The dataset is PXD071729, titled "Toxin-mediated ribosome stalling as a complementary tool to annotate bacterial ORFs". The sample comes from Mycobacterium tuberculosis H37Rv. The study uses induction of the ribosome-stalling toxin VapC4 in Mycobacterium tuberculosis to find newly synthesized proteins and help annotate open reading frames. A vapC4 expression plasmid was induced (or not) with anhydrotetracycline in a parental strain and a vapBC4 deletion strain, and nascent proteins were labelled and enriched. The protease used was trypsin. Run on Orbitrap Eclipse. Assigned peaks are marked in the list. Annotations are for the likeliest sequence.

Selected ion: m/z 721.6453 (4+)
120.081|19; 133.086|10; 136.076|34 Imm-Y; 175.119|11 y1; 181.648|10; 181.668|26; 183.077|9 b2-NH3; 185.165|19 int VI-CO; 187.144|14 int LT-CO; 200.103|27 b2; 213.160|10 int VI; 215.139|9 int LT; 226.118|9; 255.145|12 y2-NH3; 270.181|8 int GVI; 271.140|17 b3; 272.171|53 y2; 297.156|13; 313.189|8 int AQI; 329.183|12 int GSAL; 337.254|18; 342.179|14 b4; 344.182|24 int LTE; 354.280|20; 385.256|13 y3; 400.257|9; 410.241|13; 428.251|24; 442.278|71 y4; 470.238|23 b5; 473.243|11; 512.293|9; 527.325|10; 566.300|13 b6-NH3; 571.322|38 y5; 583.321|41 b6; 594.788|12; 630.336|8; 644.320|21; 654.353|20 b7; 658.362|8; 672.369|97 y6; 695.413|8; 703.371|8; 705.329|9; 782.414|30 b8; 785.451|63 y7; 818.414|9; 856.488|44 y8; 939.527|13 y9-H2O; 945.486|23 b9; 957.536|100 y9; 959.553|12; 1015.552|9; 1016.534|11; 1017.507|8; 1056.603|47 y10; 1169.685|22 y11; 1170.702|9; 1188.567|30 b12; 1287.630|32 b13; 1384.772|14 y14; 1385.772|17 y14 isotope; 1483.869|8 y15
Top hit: AQAAQIAQYADGVIVGSALVTALTEGLPR (confident)
Modified residues: none | Formula: C127H211N35O41 | Mass error: +0.7 ppm | Matched intensity: 76% | Cleavages seen: 23 of 28 | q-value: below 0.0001 | From protein: Tryptophan synthase alpha chain (trpA, P9WFY1) | Taxon: Mycobacterium tuberculosis | Observed mass: 2882.552 Da | Residues whose order the peaks leave open: A1-Q2, A10-G12, G16-A18